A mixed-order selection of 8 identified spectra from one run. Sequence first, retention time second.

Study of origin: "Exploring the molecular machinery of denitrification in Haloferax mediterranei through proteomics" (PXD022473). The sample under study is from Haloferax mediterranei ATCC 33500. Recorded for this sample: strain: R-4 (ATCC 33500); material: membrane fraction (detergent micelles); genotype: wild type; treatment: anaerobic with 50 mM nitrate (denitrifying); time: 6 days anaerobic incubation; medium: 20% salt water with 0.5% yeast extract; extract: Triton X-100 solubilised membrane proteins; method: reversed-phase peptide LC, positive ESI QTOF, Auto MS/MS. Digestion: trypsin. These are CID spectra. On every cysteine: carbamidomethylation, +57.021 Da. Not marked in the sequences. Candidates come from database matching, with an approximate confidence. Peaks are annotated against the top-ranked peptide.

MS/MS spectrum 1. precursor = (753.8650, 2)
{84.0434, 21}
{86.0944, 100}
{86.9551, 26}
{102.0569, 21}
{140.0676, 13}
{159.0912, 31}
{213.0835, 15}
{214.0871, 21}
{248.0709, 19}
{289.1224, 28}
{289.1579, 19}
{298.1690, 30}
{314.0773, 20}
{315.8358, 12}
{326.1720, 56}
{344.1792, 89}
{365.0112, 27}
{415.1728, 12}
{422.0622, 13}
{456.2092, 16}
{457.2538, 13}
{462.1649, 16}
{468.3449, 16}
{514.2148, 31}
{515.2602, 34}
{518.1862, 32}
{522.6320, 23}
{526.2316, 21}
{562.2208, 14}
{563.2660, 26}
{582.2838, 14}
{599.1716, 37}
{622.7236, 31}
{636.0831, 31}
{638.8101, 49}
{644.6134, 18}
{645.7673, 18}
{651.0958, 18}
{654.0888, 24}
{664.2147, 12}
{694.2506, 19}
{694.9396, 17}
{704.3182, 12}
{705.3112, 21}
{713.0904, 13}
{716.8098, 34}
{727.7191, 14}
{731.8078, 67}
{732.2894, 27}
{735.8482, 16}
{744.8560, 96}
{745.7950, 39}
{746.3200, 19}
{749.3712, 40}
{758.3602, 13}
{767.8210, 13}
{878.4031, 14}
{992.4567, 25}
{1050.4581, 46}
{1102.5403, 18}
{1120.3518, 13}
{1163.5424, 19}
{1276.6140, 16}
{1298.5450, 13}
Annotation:
- y2, 289.1579
- y4, 515.2602
- y6, 749.3712
- y7, 878.4031
- y9, 1050.4581
- y10, 1163.5424
- y10^2, 582.2838
- y11, 1276.6140
- y11^2, 638.8101
- b3, 344.1792
- b7, 758.3602
- b9, 992.4567
- b2-H2O, 213.0835
- b3-H2O, 326.1720
- a1, 102.0569
- precursor-H2O^2, 744.8560
- Imm-E-H2O, 84.0434
- Imm-L/I, 86.0944
Suggested sequence: ETIIGDEPHPENR (0.99)
Retention time: 32.8 min

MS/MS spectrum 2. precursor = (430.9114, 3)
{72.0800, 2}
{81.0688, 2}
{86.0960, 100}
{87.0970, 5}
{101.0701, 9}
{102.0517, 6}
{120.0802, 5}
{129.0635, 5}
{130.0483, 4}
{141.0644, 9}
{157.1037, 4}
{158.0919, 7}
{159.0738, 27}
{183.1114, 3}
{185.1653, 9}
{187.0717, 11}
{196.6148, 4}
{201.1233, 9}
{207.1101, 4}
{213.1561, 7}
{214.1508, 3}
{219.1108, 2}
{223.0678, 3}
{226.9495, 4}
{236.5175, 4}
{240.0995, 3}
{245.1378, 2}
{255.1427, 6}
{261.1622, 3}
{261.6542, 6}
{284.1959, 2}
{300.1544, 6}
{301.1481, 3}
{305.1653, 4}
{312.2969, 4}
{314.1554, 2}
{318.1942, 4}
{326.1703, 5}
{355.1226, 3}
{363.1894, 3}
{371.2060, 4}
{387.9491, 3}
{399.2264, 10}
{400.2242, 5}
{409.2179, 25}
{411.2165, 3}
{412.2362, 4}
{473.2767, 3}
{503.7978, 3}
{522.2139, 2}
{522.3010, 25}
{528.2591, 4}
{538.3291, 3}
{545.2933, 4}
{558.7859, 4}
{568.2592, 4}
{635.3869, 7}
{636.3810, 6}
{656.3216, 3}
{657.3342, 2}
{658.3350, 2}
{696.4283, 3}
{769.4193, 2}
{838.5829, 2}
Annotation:
- y3, 409.2179
- y4, 522.3010
- y4^2, 261.6542
- y5, 635.3869
- y5^2, 318.1942
- b2, 187.0717
- b3, 300.1544
- b4, 399.2264
- b5, 528.2591
- b6, 656.3216
- b7, 769.4193
- y1-NH3, 158.0919
- y2-NH3, 305.1653
- a2, 159.0738
- internal LS-H2O, 183.1114
- internal LS, 201.1233
- internal ALV, 284.1959
- Imm-V, 72.0800
- Imm-L/I, 86.0960
- Imm-Q, 101.0701
- Imm-F, 120.0802
Suggested sequence: DALVEQILSFR (0.90)
Retention time: 97.5 min

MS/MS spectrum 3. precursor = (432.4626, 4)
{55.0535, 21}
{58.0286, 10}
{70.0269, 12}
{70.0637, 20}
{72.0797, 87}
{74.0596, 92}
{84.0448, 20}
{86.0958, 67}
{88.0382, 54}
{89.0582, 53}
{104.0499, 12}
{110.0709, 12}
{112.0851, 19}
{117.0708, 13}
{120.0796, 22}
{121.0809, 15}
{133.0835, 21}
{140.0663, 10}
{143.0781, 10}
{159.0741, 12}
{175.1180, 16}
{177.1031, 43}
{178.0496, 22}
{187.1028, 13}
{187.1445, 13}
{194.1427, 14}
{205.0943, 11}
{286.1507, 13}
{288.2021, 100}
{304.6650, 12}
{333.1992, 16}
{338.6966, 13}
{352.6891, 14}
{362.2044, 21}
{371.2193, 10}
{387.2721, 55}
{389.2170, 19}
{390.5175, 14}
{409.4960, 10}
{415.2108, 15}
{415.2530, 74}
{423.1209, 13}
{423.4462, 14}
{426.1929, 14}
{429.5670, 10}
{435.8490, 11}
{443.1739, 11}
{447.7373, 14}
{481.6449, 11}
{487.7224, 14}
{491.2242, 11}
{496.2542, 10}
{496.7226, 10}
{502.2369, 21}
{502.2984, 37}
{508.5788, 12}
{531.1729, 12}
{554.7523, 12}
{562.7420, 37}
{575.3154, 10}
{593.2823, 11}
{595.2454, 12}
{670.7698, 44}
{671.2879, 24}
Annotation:
- y1, 175.1180
- y2, 288.2021
- y3, 387.2721
- y3^2, 194.1427
- y4, 502.2984
- y11^2, 593.2823
- b2, 205.0943
- b8^2, 426.1929
- b11^2, 562.7420
- b13^2, 670.7698
- y9-NH3^2, 487.7224
- a2, 177.1031
- Imm-V, 72.0797
- Imm-T, 74.0596
- Imm-L/I, 86.0958
- Imm-D, 88.0382
- Imm-H, 110.0709
- Imm-F, 120.0796
Suggested sequence: GFTVHHGDGTDTDVLR (0.99)
Retention time: 38.8 min

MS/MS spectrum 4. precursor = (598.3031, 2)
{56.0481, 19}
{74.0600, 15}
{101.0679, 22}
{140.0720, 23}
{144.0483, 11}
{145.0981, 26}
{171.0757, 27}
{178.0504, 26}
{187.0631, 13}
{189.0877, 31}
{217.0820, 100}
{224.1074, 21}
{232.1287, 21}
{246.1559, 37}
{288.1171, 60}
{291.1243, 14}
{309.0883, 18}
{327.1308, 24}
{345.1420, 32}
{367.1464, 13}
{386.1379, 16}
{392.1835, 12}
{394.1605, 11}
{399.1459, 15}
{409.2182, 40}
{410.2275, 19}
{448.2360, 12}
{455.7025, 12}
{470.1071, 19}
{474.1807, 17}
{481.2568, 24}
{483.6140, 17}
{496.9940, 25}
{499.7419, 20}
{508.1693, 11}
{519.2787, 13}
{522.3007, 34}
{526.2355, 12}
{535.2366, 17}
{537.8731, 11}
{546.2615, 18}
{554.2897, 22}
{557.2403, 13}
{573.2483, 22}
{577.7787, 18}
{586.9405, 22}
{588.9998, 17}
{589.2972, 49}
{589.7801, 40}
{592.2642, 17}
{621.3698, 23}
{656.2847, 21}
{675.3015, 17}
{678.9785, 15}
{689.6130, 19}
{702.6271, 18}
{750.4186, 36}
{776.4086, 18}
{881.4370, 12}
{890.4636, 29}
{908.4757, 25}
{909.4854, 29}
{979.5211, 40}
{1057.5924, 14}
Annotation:
- y2, 246.1559
- y3, 409.2182
- y4, 522.3007
- y5, 621.3698
- y6, 750.4186
- y8, 908.4757
- y9, 979.5211
- b2, 217.0820
- b3, 288.1171
- b4, 345.1420
- y8-H2O, 890.4636
- y9-H2O^2, 481.2568
- b4-H2O, 327.1308
- b7-H2O, 656.2847
- a1, 74.0600
- a2, 189.0877
- precursor-H2O^2, 589.2972
- precursor-NH3^2, 589.7801
Suggested sequence: TDAGTEVLYAR (0.99)
Retention time: 39.4 min

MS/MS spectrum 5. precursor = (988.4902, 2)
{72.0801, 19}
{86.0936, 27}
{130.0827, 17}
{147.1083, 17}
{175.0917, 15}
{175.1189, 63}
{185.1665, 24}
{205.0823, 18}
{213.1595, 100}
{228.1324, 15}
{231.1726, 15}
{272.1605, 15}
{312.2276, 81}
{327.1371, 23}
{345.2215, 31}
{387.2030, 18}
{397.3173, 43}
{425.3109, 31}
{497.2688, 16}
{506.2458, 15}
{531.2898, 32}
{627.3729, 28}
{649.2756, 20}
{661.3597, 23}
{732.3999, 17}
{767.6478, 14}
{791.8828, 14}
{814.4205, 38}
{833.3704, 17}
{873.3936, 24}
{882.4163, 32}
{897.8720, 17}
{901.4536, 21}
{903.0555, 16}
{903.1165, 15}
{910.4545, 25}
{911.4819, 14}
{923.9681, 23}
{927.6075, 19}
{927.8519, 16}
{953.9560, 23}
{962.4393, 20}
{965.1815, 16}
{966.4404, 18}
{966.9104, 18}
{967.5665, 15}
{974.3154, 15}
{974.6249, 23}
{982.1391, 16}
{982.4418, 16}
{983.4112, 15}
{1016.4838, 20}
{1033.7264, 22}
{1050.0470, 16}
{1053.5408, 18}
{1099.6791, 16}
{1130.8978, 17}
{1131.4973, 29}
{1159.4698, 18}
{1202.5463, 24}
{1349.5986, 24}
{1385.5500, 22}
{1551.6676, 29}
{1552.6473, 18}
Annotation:
- y1, 175.1189
- y3, 345.2215
- y5, 531.2898
- y7, 814.4205
- y8, 901.4536
- y9, 1016.4838
- y10, 1131.4973
- y11, 1202.5463
- y12, 1349.5986
- y14, 1551.6676
- y16^2, 882.4163
- b2, 213.1595
- b3, 312.2276
- b4, 425.3109
- b6, 627.3729
- a2, 185.1665
- a4, 397.3173
- Imm-V, 72.0801
Suggested sequence: IVVLSDFADDSPWADAVR (0.99)
Retention time: 97.2 min

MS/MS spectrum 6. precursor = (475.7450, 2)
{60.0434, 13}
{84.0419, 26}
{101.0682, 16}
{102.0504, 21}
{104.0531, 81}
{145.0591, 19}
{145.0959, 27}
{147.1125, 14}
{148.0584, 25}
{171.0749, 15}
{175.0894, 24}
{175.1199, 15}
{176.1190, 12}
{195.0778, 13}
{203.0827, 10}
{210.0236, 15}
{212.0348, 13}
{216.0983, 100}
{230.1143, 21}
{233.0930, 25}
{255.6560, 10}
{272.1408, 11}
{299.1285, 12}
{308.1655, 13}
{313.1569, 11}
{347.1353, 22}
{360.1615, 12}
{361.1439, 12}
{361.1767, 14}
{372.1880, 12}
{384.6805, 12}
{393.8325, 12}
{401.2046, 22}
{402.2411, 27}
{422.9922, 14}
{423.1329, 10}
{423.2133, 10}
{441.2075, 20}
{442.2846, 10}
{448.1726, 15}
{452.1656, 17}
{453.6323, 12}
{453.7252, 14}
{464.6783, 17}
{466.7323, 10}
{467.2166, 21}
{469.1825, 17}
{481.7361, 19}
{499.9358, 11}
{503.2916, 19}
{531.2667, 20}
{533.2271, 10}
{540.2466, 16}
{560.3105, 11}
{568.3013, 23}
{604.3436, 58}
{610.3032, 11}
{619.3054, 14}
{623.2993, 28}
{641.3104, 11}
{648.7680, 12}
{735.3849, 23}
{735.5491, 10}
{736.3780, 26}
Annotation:
- y1, 175.1199
- y3, 402.2411
- y4, 503.2916
- y5, 604.3436
- y6, 735.3849
- b2, 145.0591
- b3, 216.0983
- b4, 347.1353
- y8-H2O^2, 423.2133
- a1, 60.0434
- precursor-H2O^2, 466.7323
- Imm-M, 104.0531
Suggested sequence: SGAMTTLNR (0.99)
Retention time: 22.5 min

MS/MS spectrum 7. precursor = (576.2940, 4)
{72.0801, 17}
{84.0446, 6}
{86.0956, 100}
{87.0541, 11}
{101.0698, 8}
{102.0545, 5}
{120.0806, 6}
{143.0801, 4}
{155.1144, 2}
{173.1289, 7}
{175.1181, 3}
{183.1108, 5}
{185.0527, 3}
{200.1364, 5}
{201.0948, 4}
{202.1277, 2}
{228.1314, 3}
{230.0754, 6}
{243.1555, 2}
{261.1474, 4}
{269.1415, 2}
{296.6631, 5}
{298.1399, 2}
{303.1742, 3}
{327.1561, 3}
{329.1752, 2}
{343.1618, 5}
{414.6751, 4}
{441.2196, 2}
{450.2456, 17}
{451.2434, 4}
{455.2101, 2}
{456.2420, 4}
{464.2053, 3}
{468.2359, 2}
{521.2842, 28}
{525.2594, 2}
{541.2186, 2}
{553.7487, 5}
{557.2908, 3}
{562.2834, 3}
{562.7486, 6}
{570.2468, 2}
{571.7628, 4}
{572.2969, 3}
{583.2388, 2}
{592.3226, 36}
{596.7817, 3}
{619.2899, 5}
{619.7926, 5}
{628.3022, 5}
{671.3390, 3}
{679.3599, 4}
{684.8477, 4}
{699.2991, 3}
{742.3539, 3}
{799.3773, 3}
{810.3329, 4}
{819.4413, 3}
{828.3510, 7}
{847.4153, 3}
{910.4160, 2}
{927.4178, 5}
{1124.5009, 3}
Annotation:
- y1, 175.1181
- y2, 303.1742
- y3, 450.2456
- y4, 521.2842
- y4^2, 261.1474
- y5, 592.3226
- y5^2, 296.6631
- y7, 819.4413
- b6, 699.2991
- b7, 828.3510
- b7^2, 414.6751
- b8, 927.4178
- b8^2, 464.2053
- b10^2, 571.7628
- b11^2, 628.3022
- b12^2, 684.8477
- b13^2, 742.3539
- b14^2, 799.3773
- y12-H2O^2, 679.3599
- b7-H2O, 810.3329
- b8-H2O^2, 455.2101
- b10-H2O, 1124.5009
- b10-H2O^2, 562.7486
- b11-H2O^2, 619.2899
- b11-NH3^2, 619.7926
- b15-NH3^2, 847.4153
- a1, 102.0545
- internal AA, 143.0801
- internal DN, 230.0754
- internal LDN, 343.1618
- internal VEVQ, 456.2420
- Imm-V, 72.0801
- Imm-E-H2O, 84.0446
- Imm-L/I, 86.0956
- Imm-N, 87.0541
- Imm-Q, 101.0698
- Imm-F, 120.0806
Suggested sequence: EEFHGVEVQSLLDNIAAFQR (0.99)
Retention time: 102.4 min

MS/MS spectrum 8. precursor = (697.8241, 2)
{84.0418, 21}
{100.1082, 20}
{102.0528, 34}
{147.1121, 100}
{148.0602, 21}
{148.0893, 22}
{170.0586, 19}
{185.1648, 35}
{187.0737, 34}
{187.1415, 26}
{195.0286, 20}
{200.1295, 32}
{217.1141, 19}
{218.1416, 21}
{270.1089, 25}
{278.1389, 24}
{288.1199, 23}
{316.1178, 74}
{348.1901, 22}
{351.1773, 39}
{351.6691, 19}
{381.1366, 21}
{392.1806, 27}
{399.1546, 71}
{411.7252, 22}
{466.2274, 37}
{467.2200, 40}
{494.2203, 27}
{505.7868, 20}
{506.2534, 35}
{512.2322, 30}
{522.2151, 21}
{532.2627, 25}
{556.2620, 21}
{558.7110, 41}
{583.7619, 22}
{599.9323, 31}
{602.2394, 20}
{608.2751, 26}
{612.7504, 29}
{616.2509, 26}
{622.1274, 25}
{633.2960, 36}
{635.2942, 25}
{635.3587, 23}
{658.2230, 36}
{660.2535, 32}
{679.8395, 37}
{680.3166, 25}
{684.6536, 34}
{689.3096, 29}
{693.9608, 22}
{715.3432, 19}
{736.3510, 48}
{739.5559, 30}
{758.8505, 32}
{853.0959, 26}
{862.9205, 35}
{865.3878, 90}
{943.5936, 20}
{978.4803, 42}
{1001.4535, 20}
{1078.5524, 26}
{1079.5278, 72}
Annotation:
- y1, 147.1121
- y5, 635.2942
- y6, 736.3510
- y7, 865.3878
- y8, 978.4803
- y9, 1079.5278
- y11^2, 633.2960
- b2, 187.0737
- b3, 316.1178
- b4-H2O, 399.1546
- b5-H2O, 512.2322
- a3, 288.1199
- precursor-NH3^2, 689.3096
Suggested sequence: EGETLETEDLMK (0.99)
Retention time: 51.4 min